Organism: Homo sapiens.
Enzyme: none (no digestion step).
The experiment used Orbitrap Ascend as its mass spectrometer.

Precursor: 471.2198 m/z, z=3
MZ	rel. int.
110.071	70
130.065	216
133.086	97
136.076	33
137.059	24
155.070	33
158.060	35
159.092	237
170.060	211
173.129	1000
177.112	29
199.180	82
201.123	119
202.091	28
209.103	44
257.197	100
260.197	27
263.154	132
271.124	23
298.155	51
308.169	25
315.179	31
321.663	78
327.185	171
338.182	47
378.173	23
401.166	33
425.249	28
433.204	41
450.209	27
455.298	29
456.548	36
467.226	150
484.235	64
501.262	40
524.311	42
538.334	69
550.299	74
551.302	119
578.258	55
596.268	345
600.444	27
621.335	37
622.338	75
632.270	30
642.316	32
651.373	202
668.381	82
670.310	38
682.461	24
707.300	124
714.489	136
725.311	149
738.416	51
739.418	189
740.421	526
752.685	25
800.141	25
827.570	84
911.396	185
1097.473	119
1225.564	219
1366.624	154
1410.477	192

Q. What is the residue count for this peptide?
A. Residues: 9.

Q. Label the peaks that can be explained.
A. {"immonium Y": 136.08, "immonium W": 159.09, "b2-NH3": 298.16, "b2": 315.18, "y2": 338.18, "y3": 467.23, "b3-NH3": 484.24, "b3": 501.26, "y4-H2O": 578.26, "y4": 596.27, "b4-NH3": 670.31, "y5-H2O": 707.30, "y5": 725.31, "y6": 911.40, "y7": 1097.47, "y8": 1225.56}

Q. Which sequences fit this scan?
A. WKWWEEERY
Conf.: 0.99

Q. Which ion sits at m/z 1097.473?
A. What appears at m/z 1097.473 is y7, namely the last 7 residues (WWEEERY), charge 1+.

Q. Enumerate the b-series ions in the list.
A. b2 and b3.

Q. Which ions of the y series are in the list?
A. y2, y3, y4, y5, y6, y7 and y8.